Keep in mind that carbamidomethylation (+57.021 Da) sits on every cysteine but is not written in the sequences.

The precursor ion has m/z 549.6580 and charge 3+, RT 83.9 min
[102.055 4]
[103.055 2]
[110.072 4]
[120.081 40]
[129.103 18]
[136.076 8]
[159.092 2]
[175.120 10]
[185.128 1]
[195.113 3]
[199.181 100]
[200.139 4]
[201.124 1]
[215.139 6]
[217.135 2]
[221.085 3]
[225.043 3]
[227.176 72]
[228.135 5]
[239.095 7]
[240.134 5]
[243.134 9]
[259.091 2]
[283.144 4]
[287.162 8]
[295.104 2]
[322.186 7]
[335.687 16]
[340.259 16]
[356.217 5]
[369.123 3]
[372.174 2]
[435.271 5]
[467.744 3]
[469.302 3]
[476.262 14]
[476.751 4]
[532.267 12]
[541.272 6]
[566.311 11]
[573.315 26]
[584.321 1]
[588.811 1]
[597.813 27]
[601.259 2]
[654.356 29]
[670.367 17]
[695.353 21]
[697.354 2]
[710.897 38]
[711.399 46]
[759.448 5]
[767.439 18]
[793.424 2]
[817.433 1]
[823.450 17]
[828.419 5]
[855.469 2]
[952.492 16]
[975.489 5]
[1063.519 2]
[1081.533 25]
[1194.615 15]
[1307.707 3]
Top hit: ILLLLEEKEMIFR
Reliability: 99%
Close rivals: -
Matched intensity: 76%
Bond coverage: 12 of 12
Protein match: A-kinase anchor protein 13 (AKAP13, Q12802)
Taxon: Homo sapiens
Stretches of unproven order: none
Peaks accounted for: a2 199.181; b2 227.176; y11++ 13C 711.399; F immonium 120.081; y11++ 710.897; y10++ 654.356; y9++ 597.813; y8 1081.533; y5 695.353; y12++ 767.439; y6 823.450; y7 952.492; b3 340.259; y9 1194.615; y8-H2O++ 532.267; y4 566.311; y1 175.120; LE internal 243.134; y2 322.186; LE-CO internal 215.139; y8++ 541.272; LLE internal 356.217; y3 435.271; y7++ 476.751; E immonium 102.055; y7-H2O++ 467.744; LLLE internal 469.302; y10 1307.707; LEE internal 372.174; EE internal 259.091; y8-H2O 1063.519; y9-H2O++ 588.811

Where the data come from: Source organism: Homo sapiens. Triplex SILAC-labelled cells treated with DMSO or lenalidomide; lysates digested, either anti-K-ε-GG (diGly) peptide enrichment or whole proteome; basic reversed-phase fractionation; LC-MS/MS on Q Exactive. Proteins were proteolysed with trypsin. Note that fragmentation was by HCD.